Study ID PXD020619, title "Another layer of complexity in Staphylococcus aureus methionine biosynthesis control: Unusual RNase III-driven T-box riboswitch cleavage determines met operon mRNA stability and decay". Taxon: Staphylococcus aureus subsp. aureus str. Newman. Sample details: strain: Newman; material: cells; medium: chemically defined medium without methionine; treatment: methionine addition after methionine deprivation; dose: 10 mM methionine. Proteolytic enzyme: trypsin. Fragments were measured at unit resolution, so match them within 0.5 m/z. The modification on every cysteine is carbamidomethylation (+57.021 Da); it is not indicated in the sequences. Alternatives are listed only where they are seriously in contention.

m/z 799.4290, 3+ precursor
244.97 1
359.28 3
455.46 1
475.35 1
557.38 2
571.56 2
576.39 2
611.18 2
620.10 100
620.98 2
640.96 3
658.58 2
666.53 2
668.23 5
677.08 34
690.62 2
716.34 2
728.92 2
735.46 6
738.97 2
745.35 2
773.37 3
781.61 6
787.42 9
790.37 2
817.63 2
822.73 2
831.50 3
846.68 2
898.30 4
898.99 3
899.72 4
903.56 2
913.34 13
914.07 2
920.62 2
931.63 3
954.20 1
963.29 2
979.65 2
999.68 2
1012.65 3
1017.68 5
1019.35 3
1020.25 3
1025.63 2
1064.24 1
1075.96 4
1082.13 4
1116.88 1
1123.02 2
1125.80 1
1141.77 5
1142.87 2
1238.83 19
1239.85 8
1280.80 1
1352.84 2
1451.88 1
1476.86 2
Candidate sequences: {"AKADSYVPYTIAVNGTSTPILSK": "90%"}
Modified residues: none
Elemental formula: C108H174N26O35
Monoisotopic mass: 2395.2635 Da
Precursor error: +0.7 ppm
Bond coverage: 6 of 22
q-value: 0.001
Protein: 65 kDa membrane protein (NWMN_1872, A6QIG2)
Protein positions: 475-497
Neutral mass: 2395.265 Da
Fragment assignments:
| m/z | ion |
|---|---|
| 903.56 | y(9) |
| 1017.68 | y(10) |
| 831.50 | y(16)(2+) |
| 735.46 | b(7) |
| 640.96 | b(12)(2+) |
| 920.62 | b(18)(2+) |
| 1082.13 | b(21)(2+) |
| 822.73 | y(16)-H2O(2+) |
| 817.63 | b(16)-H2O(2+) |